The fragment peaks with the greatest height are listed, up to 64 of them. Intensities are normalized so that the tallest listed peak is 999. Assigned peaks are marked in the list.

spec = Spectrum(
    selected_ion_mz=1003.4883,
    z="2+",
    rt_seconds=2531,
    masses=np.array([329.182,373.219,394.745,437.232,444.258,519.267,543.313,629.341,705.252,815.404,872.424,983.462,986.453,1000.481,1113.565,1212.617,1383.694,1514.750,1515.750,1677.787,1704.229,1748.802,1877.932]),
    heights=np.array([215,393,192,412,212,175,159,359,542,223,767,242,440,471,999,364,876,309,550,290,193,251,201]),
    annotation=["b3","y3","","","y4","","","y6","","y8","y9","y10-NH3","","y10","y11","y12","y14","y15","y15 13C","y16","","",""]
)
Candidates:
1. KEAYMGNVLQGGEGQAPTR (99%)
PTMs: none
Calculated monoisotopic mass: 2004.9687 Da
Precursor error: -3.3 ppm
Matched intensity: 71%
Backbone bonds with an ion: 11 of 18
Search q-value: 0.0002
Source protein: Acetyl-CoA acetyltransferase, mitochondrial (ACAT1, P24752)
Protein positions: 87-105
Organism: Homo sapiens
Precursor neutral mass: 2004.962 Da

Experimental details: Species of origin: Homo sapiens. Experimental condition: material: retinal pigment epithelium, organelle-enriched fraction; clinical group: early AMD (Minnesota Grading System stage 2). The digesting enzyme was trypsin. The instrument was Orbitrap Fusion Lumos.